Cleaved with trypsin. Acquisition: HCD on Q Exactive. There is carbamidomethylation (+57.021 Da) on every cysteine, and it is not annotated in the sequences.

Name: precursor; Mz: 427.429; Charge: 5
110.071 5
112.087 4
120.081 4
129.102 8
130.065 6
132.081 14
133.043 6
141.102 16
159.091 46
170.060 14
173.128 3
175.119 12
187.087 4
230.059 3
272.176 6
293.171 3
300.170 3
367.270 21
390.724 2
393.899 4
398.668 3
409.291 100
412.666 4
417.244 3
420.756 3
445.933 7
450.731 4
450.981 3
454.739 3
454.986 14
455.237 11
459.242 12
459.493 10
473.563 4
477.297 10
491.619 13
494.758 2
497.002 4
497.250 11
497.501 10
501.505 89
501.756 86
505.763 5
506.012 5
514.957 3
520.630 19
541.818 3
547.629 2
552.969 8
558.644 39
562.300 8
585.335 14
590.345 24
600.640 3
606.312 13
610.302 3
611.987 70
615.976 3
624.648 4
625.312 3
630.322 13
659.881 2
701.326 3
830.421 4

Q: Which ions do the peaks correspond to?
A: 175.119 = y_1, 417.244 = y_3, 585.335 = y_5, 293.171 = y_5(2+), 420.756 = y_7(2+), 477.297 = y_8(2+), 541.818 = y_9(2+), 590.345 = y_10(2+), 393.899 = y_10(3+), 445.933 = y_11(3+), 491.619 = y_12(3+), 520.630 = y_13(3+), 558.644 = y_14(3+), 611.987 = y_15(3+), 300.170 = b_2, 659.881 = y_11-NH3(2+), 272.176 = a_2, 110.071 = H immonium, 112.087 = R-NH3 immonium, 133.043 = C(cam) immonium, 159.091 = W immonium

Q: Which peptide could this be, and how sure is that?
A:
1) LWCNSHRPELVRPALER [0.99]